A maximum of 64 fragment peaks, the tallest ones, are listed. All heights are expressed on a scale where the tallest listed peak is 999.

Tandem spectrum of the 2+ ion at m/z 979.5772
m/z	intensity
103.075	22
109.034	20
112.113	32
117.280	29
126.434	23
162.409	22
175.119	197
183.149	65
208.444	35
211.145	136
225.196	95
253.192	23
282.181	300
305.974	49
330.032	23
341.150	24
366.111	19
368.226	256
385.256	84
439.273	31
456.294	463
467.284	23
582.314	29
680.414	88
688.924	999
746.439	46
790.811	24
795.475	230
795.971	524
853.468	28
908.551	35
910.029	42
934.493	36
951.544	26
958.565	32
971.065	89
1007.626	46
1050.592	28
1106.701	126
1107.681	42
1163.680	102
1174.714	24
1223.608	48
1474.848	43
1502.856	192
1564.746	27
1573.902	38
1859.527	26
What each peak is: y1 +R 175.119 | y3 +PI 385.256 | y4 +A 456.294 | y7 +PIE 795.475 | y8 +L 908.551 | y9 +V 1007.626 | y10 +V 1106.701 | y12++ +NR 688.924 | y13++ +D 746.439 | y14++ +V 795.971 | y16++ +LD 910.029 | b2 +(+26.02)-LL 253.192 | b4 +DV 467.284 | b5 +D 582.314 | b9 1050.592 | b10 +L 1163.680 | b13 +PIE 1502.856 | b14 +A 1573.902 | y3-NH3 368.226 | y4-NH3 439.273 | y6-H2O 680.414 | y13-NH3 1474.848 | b8-NH3 934.493 | a1 112.113 | a2 225.196 | precursor-NH3++ 971.065 | int. LP-CO 183.149 | int. LP 211.145 | int. API 282.181
Likeliest peptide: (+26.02)-LLDVDNRVVLPIEAPIR
Certainty: good, 85%
Close rivals: something unlisted [speculative, 15%]
Modified residues: an acetaldehyde adduct on the N-terminus
Explained intensity: 89%
Bonds covered: 12 of 16
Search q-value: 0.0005
From protein: Cytochrome c oxidase subunit 2 (MT-CO2, P00403)
Position in protein: 135-151
Organism: Homo sapiens
Observed mass: 1957.140 Da
Order not shown by the fragments: N6-R7, P11-E13, P15-I16

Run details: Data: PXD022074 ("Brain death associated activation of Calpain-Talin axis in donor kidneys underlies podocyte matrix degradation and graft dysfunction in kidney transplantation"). The material is from Homo sapiens. Sample conditions: run type: fraction series; material: kidney cortex biopsy, pooled; fraction: gel slice 20. Digest: trypsin. The spectra were recorded on Q Exactive HF.